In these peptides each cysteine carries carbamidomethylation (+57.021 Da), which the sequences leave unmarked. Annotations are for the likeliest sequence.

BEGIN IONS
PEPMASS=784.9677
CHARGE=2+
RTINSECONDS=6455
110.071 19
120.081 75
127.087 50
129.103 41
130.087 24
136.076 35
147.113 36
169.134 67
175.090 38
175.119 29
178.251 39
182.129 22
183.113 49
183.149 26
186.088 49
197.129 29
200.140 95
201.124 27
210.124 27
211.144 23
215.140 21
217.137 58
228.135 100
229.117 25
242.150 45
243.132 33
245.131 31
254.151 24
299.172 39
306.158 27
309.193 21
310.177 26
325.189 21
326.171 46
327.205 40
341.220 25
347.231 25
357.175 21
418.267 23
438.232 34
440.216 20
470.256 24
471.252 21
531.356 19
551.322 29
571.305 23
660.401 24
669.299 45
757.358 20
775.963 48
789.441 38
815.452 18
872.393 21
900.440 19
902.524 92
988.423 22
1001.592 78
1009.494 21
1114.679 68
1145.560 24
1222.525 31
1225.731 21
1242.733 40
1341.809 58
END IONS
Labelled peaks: {"147.11": "y1", "347.23": "y3", "418.27": "y4", "531.36": "y5", "660.40": "y6", "789.44": "y7", "902.52": "y8", "1001.59": "y9", "1114.68": "y10", "1242.73": "y11", "1341.81": "y12", "228.14": "b2", "327.21": "b3", "129.10": "y1-18", "130.09": "y1-17", "210.12": "b2-18", "309.19": "b3-18", "310.18": "b3-17", "438.23": "b4-17", "551.32": "b5-17", "200.14": "a2", "775.96": "parent-18(2+)", "183.11": "int(SL-18)", "201.12": "int(SL)", "242.15": "int(QL)", "341.22": "int(VQL)"}
Putative peptide: QVVQLVLEELASLK (confidence 99%)
Theoretical neutral mass: 1567.9185 Da; Share of listed intensity explained: 49%; Backbone bonds with an ion: 11 of 13; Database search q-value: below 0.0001; Protein: Peptidase M16-like protein (Moth_1059, Q2RJL6); Residues: 310-323; Taxon: Moorella thermoacetica

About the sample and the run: This one is from Moorella thermoacetica ATCC 39073. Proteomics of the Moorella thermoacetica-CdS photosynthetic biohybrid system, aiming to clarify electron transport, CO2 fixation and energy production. Recorded for this sample: strain: ATCC 39073. Proteins were proteolysed with trypsin. Tandem mass spectra were obtained on Orbitrap Fusion Lumos by means of HCD fragmentation.